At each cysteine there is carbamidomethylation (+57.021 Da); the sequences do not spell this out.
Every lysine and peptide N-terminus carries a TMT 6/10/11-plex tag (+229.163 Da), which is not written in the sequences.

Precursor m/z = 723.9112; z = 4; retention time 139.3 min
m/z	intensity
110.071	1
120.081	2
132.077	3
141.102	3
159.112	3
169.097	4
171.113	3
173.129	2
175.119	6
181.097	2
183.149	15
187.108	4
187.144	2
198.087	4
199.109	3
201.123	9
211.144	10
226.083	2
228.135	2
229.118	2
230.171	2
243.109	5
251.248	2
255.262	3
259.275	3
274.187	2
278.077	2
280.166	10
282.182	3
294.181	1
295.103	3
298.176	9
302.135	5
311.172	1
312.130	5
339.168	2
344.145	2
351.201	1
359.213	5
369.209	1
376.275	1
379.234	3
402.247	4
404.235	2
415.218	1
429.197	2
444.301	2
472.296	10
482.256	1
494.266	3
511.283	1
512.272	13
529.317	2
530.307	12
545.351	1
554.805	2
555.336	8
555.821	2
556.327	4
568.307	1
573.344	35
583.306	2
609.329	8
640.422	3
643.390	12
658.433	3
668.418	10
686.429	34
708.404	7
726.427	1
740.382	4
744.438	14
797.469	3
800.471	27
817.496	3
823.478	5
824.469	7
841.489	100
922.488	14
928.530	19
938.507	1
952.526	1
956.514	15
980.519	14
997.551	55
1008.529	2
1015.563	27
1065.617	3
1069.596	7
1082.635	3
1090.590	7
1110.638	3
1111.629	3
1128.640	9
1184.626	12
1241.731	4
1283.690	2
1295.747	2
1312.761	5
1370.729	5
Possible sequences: {"EITINQSLLAPLSVDIDPTIQQVR": 0.99}
Molecular formula: C125[13C]4H219N32[15N]O41; Theoretical neutral mass: 2891.6171 Da; Cleavages seen: 22 of 23; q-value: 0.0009; Observed mass: 2891.616 Da; Stretches of unproven order: P11-L12
Annotation: 141.102 (int. AP-CO), 159.112 (int. SV-CO), 169.097 (int. AP), 171.113 (int. PT-CO), 173.129 (int. SL-CO), 175.119 (y1), 181.097 (int. PT-H2O), 183.149 (int. PL-CO), 187.108 (int. SV), 199.109 (int. PT), 201.123 (int. SL), 211.144 (int. PL), 228.135 (int. IN), 229.118 (int. DI), 230.171 (whole tag), 243.109 (int. NQ), 274.187 (y2), 280.166 (int. PLS-H2O), 282.182 (int. LAP), 298.176 (int. PLS), 302.135 (int. SVD), 344.145 (int. DID), 359.213 (b1), 402.247 (y3), 415.218 (int. LSVD), 444.301 (a2), 472.296 (b2), 512.272 (int. PLSVD), 530.307 (y4), 545.351 (a3), 555.336 (b3-H2O), 568.307 (int. PTIQQ), 573.344 (b3), 643.390 (y5), 658.433 (a4), 668.418 (b4-H2O), 686.429 (b4), 726.427 (y6-H2O), 744.438 (y6), 800.471 (b5), 823.478 (y7-H2O), 824.469 (y7-NH3), 841.489 (y7), 928.530 (b6), 938.507 (y8-H2O), 956.514 (y8), 997.551 (b7-H2O), 1015.563 (b7), 1069.596 (y9), 1110.638 (b8-H2O), 1111.629 (b8-NH3), 1128.640 (b8), 1184.626 (y10), 1241.731 (b9), 1283.690 (y11), 1295.747 (b10-NH3), 1312.761 (b10), 1370.729 (y12)

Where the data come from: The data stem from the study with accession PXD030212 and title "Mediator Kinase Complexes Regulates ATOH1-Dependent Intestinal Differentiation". The origin of the sample is Mus musculus. Protein cleavage by trypsin. The data come from Orbitrap Exploris 480.